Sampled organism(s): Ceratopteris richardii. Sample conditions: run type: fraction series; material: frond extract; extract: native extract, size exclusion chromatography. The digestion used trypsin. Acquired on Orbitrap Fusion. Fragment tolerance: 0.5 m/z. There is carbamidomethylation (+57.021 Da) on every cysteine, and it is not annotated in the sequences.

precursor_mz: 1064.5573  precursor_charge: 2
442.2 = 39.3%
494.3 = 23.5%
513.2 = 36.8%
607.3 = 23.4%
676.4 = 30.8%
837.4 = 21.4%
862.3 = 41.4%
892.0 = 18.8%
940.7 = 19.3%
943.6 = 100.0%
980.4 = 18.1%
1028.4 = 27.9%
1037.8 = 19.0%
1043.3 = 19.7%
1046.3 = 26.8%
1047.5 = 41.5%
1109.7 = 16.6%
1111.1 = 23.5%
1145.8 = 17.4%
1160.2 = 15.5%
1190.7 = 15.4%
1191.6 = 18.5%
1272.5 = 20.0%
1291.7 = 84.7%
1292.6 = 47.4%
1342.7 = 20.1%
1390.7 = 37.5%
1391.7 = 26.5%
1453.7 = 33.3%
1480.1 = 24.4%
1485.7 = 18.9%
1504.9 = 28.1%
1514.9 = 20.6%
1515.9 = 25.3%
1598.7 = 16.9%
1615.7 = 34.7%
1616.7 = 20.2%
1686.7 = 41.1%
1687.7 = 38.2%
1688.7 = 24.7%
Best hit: ELPWVLVTNDDGIYAPGIR - fairly high
PTMs: none; Molecular formula: C98H150N24O29; Calculated monoisotopic mass: 2127.1001 Da; Share of listed intensity explained: 54%; From protein: Survival protein SurE-like phosphatase/nucleotidase domain-containing protein (KP509_18G063200, A0A8T2SQ37); Residues: 17-35; Species: Ceratopteris richardii; Measured neutral mass: 2127.100 Da
Peak identities: 943.6 = y17++; 1291.7 = y12+; 1292.6 = y12+ iso1; 1686.7 = b15+; 442.2 = y4+; 1687.7 = b15+ iso1; 1390.7 = y13+; 513.2 = y5+; 1615.7 = b14+; 676.4 = y6+; 1391.7 = y13+ iso1; 607.3 = b5-H2O+; 837.4 = b7+; 1616.7 = b14+ iso1; 1485.7 = y14-H2O+; 1598.7 = b14-NH3+; 1190.7 = y11+